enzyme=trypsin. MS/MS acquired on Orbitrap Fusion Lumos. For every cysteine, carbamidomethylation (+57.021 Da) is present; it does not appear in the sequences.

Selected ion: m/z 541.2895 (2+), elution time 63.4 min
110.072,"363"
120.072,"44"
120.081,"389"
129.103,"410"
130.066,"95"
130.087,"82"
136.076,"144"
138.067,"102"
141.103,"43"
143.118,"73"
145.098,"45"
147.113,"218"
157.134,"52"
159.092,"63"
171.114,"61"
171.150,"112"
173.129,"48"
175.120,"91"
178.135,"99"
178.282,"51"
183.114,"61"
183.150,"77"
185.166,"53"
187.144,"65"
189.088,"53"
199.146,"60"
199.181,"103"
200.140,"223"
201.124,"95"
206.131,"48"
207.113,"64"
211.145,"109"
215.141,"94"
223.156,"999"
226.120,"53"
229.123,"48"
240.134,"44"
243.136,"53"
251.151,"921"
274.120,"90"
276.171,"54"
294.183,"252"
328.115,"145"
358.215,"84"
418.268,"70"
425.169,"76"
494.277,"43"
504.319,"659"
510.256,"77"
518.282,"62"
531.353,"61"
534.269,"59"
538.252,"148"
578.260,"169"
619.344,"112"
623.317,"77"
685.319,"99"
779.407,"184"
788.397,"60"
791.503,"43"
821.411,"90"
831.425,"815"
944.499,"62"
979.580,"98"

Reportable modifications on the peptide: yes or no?
None.

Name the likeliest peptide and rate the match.
HLPDDPLFK - 99%

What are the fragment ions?
110.07  imm(H)
120.08  imm(F)
129.10  y1-H2O
130.09  y1-NH3
147.11  y1
183.15  LP-CO internal
211.15  LP internal
223.16  a2
251.15  b2
276.17  y2-H2O
294.18  y2
328.12  PDD internal
358.22  PLF internal
425.17  PDDP internal
504.32  y4
538.25  PDDPL internal
578.26  b5
619.34  y5
685.32  PDDPLF internal
788.40  b7
831.43  y7

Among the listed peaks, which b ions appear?
b2, b5 and b7.

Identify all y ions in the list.
y1, y2, y4, y5 and y7.